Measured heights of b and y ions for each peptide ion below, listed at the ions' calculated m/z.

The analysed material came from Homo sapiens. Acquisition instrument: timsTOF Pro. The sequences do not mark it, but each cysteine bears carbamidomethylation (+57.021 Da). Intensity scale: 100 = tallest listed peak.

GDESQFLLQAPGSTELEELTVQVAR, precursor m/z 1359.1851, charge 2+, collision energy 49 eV
473.283 46 y4
572.352 68 y5
664.257 55 b6
673.399 100 y6
777.341 29 b7
786.483 30 y7
890.425 40 b8
1018.484 13 b9
1089.521 73 b10
1286.695 24 y11
1387.743 22 y12
1628.849 55 y15

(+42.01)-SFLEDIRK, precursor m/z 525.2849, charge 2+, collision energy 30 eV
277.118 18 b2
303.214 23 y2
416.298 31 y3
519.245 12 b4
531.325 45 y4
634.272 14 b5
660.367 26 y5
773.452 100 y6
903.457 4 b7
920.520 21 y7

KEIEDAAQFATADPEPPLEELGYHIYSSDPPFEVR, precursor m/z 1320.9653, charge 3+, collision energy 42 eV
744.404 45 y6
757.373 11 b7
859.431 67 y7
885.431 54 b8
1286.124 100 y22^2
1609.246 54 b29^2

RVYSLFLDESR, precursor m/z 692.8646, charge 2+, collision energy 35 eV
262.151 100 y2
391.194 48 y3
419.240 20 b3
506.221 7 y4
506.272 17 b4
619.305 23 y5
619.356 43 b5
766.373 34 y6
766.425 23 b6
879.509 41 b7
966.489 6 y8
994.536 33 b8
1123.578 26 b9
1129.552 45 y9
1210.610 7 b10
1228.621 35 y10

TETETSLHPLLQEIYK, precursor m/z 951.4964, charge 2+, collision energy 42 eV
231.098 100 b2
310.176 42 y2
423.260 43 y3
461.188 19 b4
552.303 68 y4
562.235 52 b5
680.361 12 y5
762.352 48 b7
793.445 33 y6
899.411 67 b8
996.463 9 b9
1003.582 47 y8
1109.547 22 b10
1140.641 10 y9
1222.631 46 b11
1253.725 10 y10

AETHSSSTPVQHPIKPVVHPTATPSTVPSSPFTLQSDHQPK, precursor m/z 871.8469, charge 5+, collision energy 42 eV
439.194 30 b4
509.283 71 y4
526.226 51 b5
631.792 83 b12^2
649.330 59 y11^2
692.846 68 y12^2
711.342 34 y6
784.889 96 y14^2
801.337 13 b8
839.401 76 y7
976.989 100 y18^2
997.458 16 b10
1017.032 46 b19^2
1027.513 82 y19^2
1053.532 14 y9
1065.558 83 b20^2
1125.517 14 b11
1202.124 99 b23^2

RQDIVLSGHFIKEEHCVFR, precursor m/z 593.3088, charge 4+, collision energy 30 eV
285.167 20 b2
291.147 20 y4^2
322.187 10 y2
359.676 23 y5^2
400.194 44 b3
421.256 36 y3
424.198 29 y6^2
488.719 19 y7^2
503.775 34 b9^2
513.278 55 b4
552.766 46 y8^2
577.309 20 b10^2
581.286 48 y4
609.308 24 y9^2
612.346 100 b5
633.851 25 b11^2
682.843 28 y10^2
697.899 19 b12^2
718.345 20 y5
725.430 18 b6
751.372 18 y11^2
762.420 12 b13^2
779.883 39 y12^2
812.462 20 b7
823.399 18 y13^2
826.941 15 b14^2
847.388 8 y6
869.484 16 b8
879.941 23 y14^2
895.471 7 b15^2
976.431 14 y7
1006.543 7 b9
1104.526 8 y8
1217.609 18 y9
1364.678 3 y10

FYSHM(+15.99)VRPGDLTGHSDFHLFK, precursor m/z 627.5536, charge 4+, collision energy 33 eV
294.181 57 y2
311.139 40 b2
407.265 15 y3
515.759 64 y8^2
535.230 40 b4
544.270 61 y9^2
544.324 26 y4
546.258 54 b9^2
594.793 46 y10^2
603.772 27 b10^2
651.336 54 y11^2
682.265 36 b5
691.393 26 y5
708.849 49 y12^2
710.838 59 b12^2
739.348 23 b13^2
781.334 35 b6
806.420 48 y6
807.878 46 b14^2
863.937 52 y15^2
893.452 74 y7
908.907 100 b16^2
913.471 41 y16^2
937.435 32 b7
982.441 27 b17^2
1030.510 7 y8
1087.532 24 y9
1301.664 20 y11

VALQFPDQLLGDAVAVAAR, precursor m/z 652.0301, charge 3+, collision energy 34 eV
317.193 18 y3
412.255 18 b4
416.262 49 y4
487.299 38 y5
528.314 53 y11^2
559.324 58 b5
586.367 100 y6
592.343 10 y12^2
657.404 21 y7
771.404 30 b7
772.431 52 y8
829.453 90 y9
835.947 21 y16^2
899.462 22 b8
942.537 26 y10
1012.546 44 b9
1055.621 17 y11

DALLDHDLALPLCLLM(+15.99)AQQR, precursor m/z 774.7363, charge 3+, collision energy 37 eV
413.239 30 b4
431.236 23 y3
447.222 43 b8^2
482.740 58 b9^2
502.273 100 y4
518.257 13 y8^2
528.266 38 b5
539.282 12 b10^2
574.799 26 y9^2
587.809 54 b11^2
623.326 57 y10^2
649.309 61 y5
665.325 26 b6
679.868 36 y11^2
724.366 25 b13^2
762.393 38 y6
780.352 42 b7
829.442 27 y14^2
837.450 30 b15^2
875.477 13 y7
893.436 37 b8
946.486 27 b17^2
955.485 12 y16^2
964.473 47 b9
1035.507 30 y8
1077.557 38 b10
1148.591 13 y9
1287.694 27 b12
1358.728 26 y11

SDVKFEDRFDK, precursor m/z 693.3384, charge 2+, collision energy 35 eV
409.208 75 y3
430.230 28 b4
565.309 100 y4
577.298 77 b5
680.336 33 y5
706.341 10 b6
809.379 10 y6
821.368 12 b7
956.447 11 y7
977.469 36 b8
1084.542 27 y8
1239.564 10 b10

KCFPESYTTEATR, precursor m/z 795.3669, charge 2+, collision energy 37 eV
276.167 40 y2
289.133 71 b2
347.204 69 y3
436.201 61 b3
476.246 38 y4
533.254 8 b4
662.297 17 b5
678.342 100 y6
749.329 40 b6
841.405 50 y7
928.437 20 y8
1057.480 17 y9
1114.487 22 b9
1154.532 47 y10
1243.530 8 b10
1301.601 54 y11
1461.631 17 y12

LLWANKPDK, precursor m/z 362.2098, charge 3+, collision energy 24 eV
262.140 40 y2
359.193 100 y3
486.269 35 y8^2
487.287 54 y4
598.335 79 b5
601.330 47 y5
672.367 58 y6

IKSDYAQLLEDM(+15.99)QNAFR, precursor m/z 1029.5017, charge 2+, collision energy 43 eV
322.187 72 y2
329.218 70 b3
444.245 79 b4
607.309 70 b5
678.346 100 b6
782.361 73 y6
806.404 60 b7
897.388 48 y7
919.488 15 b8
1026.431 79 y8
1032.572 15 b9
1139.515 15 y9
1161.615 49 b10
1252.599 18 y10
1276.642 33 b11
1380.658 64 y11
1451.695 60 y12